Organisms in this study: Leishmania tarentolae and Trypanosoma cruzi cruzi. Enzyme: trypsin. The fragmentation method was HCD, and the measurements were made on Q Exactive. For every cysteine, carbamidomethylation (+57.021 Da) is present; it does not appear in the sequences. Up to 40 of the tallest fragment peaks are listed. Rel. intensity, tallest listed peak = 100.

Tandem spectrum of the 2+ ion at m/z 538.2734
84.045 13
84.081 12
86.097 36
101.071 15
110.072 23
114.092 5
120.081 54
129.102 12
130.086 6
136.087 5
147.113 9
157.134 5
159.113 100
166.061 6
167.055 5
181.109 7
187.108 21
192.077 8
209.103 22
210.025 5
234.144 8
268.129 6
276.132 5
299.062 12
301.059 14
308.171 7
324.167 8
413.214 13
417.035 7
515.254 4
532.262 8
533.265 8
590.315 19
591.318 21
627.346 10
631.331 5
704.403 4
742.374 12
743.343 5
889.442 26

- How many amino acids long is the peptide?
  9 residues in total.

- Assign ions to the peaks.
  147.113 = y_1 +K | 413.214 = y_3 +HE | 627.346 = y_5 +TL | 742.374 = y_6 +D | 889.442 = y_7 +F | 187.108 = b_2 +SV | 129.102 = y_1-H2O | 130.086 = y_1-NH3 | 159.113 = a_2 | 84.045 = imm(E-H2O) | 84.081 = imm(K-NH3) | 86.097 = imm(L/I) | 110.072 = imm(H) | 120.081 = imm(F)

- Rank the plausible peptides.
    SVFDTLHEK: 99%
Another precursor seems to contribute: AHVSHVFQLPSTASK/3 at m/z 536.95, with 209.103 = b_2 | 234.144 = y_2 | 308.171 = b_3 | 532.262 = b_5 | 590.315 = y_6 | 631.331 = b_6